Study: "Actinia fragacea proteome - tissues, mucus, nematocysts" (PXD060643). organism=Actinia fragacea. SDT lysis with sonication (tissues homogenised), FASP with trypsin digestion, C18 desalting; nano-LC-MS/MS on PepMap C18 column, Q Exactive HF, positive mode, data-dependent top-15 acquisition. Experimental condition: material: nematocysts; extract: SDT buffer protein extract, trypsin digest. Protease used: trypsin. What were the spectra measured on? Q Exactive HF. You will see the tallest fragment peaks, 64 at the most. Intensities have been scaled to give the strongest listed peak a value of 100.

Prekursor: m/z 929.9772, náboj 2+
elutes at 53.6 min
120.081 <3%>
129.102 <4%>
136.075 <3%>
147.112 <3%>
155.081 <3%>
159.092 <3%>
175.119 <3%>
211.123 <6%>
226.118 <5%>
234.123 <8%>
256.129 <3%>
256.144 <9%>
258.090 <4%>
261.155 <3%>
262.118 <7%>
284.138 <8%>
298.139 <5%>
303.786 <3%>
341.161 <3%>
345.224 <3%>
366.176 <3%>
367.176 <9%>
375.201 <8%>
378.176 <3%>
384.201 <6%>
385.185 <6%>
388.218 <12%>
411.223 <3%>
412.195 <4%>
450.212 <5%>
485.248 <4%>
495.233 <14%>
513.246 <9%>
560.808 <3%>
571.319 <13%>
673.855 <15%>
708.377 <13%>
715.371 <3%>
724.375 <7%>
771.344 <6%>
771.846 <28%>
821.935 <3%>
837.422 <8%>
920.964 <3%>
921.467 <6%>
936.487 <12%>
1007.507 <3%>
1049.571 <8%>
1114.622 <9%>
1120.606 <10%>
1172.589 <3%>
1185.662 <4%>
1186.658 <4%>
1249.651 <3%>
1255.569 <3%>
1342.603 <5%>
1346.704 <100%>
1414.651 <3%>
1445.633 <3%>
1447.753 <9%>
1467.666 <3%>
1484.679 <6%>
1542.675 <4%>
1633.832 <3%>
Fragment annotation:
- 175.119: y(1) +R
- 345.224: y(3) +AV
- 571.319: y(5) +PE
- 708.377: y(6) +H
- 837.422: y(7) +E
- 936.487: y(8) +V
- 1049.571: y(9) +I
- 1120.606: y(10) +A
- 560.808: y(10)²⁺
- 1249.651: y(11) +E
- 1346.704: y(12) +P
- 673.855: y(12)²⁺
- 1447.753: y(13) +T
- 724.375: y(13)²⁺
- 1633.832: y(14) +W
- 226.118: b(3) +AGP
- 412.195: b(4) +W
- 513.246: b(5) +T
- 715.371: y(13)-H2O²⁺
- 495.233: b(5)-H2O
- 384.201: a(4)
- 485.248: a(5)
- 920.964: precursor-H2O²⁺
- 921.467: precursor-NH3²⁺
- 155.081: internal-GP
- 256.144: internal-PW-CO
- 284.138: internal-PW
- 298.139: internal-PEA
- 341.161: internal-GPW
- 366.176: internal-VEH
- 367.176: internal-PWT-H2O
- 385.185: internal-PWT
- 411.223: internal-PEAI
- 159.092: immonium W
Possible peptides:
1) AGPWTPEAIVEHPEAVR 0.99
Theoretical neutral mass: 1857.9373 Da
Precursor mass error: +1.3 ppm
Explained intensity: 66%
From protein: Betaine--homocysteine S-methyltransferase 1-like (LOC116294619, A0A6P8HSE7)
Residues: 35-51
Measured neutral mass: 1857.940 Da
Residues the ladder does not order: A1-P3, P13-E14, A15-V16